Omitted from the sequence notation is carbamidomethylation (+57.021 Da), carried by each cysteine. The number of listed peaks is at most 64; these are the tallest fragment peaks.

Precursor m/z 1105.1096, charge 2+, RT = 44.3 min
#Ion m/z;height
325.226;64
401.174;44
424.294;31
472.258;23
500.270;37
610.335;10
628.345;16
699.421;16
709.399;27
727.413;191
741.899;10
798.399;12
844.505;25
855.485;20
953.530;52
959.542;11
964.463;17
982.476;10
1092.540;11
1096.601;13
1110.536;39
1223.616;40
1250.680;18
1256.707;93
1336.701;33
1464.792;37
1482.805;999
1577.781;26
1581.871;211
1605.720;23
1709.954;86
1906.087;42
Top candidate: [Formyl]-FQPVKVPEPTVDETIQILK - probable
Precursor error: +0.2 ppm
Share of listed intensity explained: 83%
Bonds covered: 9 of 18
Species: Arabidopsis thaliana
Measured neutral mass: 2208.205 Da
Residues whose order the peaks leave open: F1-Q2, P7-E8, P9-V11, E13-T14, I15-K19
Fragment matches: y13 (1482.805); y14 (1581.871); b6 (727.413); y11 (1256.707); y15 (1709.954); b3 (401.174); y17 (1906.087); y13-H2O (1464.792); b6-H2O (709.399); b14-H2O (1577.781); y7 (844.505); y15++ (855.485); b11 (1250.680); b5 (628.345); a6 (699.421); precursor-NH3++ (1096.601); b14++ (798.399); y8 (959.542); b5-H2O (610.335); y13++ (741.899)

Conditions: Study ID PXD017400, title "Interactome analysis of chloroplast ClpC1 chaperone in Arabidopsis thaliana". Species: Arabidopsis thaliana. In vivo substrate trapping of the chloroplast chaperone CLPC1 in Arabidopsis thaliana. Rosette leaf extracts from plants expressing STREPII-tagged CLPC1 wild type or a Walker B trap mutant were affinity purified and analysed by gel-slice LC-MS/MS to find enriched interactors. Sample details: material: rosette leaf, StrepTactin affinity eluate. The digesting enzyme was trypsin. MS used: Q Exactive.